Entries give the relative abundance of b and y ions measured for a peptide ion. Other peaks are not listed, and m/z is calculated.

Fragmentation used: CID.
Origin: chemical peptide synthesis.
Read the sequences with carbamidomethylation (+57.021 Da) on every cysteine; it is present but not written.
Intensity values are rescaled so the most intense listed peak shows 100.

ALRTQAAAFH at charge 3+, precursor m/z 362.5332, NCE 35
156.077 [7] [y_1]
185.128 [9] [b_2]
223.113 [7] [y_4^2]
258.632 [8] [y_5^2]
285.672 [25] [b_5^2]
303.145 [6] [y_2]
321.190 [35] [b_6^2]
341.230 [5] [b_3]
356.709 [15] [b_7^2]
373.185 [3] [y_7^2]
374.182 [35] [y_3]
392.227 [2] [b_8^2]
442.277 [11] [b_4]
445.219 [45] [y_4]
451.236 [100] [y_8^2]
507.778 [20] [y_9^2]
516.257 [32] [y_5]
570.336 [10] [b_5]
641.373 [6] [b_6]

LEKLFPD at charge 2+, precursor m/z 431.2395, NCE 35
231.098 [100] [y_2]
242.660 [4] [b_4^2]
243.134 [41] [b_2]
310.176 [2] [y_5^2]
316.194 [2] [b_5^2]
364.721 [30] [b_6^2]
371.229 [7] [b_3]
374.697 [5] [y_6^2]
378.166 [17] [y_3]
484.313 [11] [b_4]
491.250 [2] [y_4]
619.345 [83] [y_5]
631.381 [83] [b_5]
748.388 [22] [y_6]

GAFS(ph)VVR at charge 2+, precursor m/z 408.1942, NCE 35
129.066 [4] [b_2]
175.119 [14] [y_1]
274.187 [23] [y_2]
276.134 [7] [b_3]
344.165 [100] [y_5^2]
373.256 [7] [y_3]
379.683 [11] [y_6^2]
443.133 [2] [b_4]
540.254 [19] [y_4]
542.201 [2] [b_5]
641.269 [5] [b_6]
687.323 [25] [y_5]

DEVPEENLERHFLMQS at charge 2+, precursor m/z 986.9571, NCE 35
365.149 [4] [y_3]
478.233 [2] [y_4]
580.798 [1] [y_9^2]
625.301 [4] [y_5]
637.819 [1] [y_10^2]
674.810 [8] [b_11^2]
699.283 [17] [b_6]
702.340 [3] [y_11^2]
748.344 [30] [b_12^2]
762.360 [19] [y_6]
804.886 [27] [b_13^2]
813.326 [6] [b_7]
815.388 [100] [y_13^2]
864.922 [16] [y_14^2]
870.406 [56] [b_14^2]
918.461 [18] [y_7]
926.410 [10] [b_8]
929.444 [34] [y_15^2]
934.436 [91] [b_15^2]
1047.504 [7] [y_8]
1055.453 [4] [b_9]
1160.588 [4] [y_9]
1211.554 [10] [b_10]
1274.631 [7] [y_10]
1348.613 [12] [b_11]
1403.674 [3] [y_11]
1495.681 [11] [b_12]
1532.716 [1] [y_12]
1608.765 [8] [b_13]
1629.769 [9] [y_13]
1739.806 [2] [b_14]